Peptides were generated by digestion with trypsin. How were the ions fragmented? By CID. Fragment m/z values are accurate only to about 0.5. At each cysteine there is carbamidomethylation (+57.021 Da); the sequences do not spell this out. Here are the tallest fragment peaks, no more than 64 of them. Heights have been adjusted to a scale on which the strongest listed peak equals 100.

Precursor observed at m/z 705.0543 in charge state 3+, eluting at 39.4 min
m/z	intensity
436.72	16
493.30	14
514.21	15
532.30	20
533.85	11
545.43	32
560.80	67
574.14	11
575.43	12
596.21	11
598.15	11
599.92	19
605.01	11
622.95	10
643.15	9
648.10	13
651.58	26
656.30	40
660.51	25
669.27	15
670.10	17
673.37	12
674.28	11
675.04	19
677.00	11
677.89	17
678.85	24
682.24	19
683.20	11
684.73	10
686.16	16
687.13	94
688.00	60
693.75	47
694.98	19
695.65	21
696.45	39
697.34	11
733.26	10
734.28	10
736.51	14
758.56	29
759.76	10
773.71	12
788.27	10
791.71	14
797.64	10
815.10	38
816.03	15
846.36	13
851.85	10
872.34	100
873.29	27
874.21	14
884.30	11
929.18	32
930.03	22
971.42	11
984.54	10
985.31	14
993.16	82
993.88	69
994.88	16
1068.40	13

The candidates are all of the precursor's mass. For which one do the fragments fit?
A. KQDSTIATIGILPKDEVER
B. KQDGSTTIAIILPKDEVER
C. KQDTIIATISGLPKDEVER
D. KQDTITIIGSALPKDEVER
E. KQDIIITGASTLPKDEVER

E
Matched fragment ions of the b and y series: 11 for A, 10 for B, 11 for C, 11 for D and 16 for E.

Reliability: 99%
Interpreted peaks: b10(2+) or y4-H2O (514.21), y4 (532.30), y11(2+) (622.95), y12(2+) (651.58), b13(2+) (670.10), b14(2+) (734.28), y14(2+) (758.56), b15(2+) (791.71), y15(2+) (815.10), y7 (872.34), y7+i (873.29), y17(2+) (929.18), y18(2+) (993.16)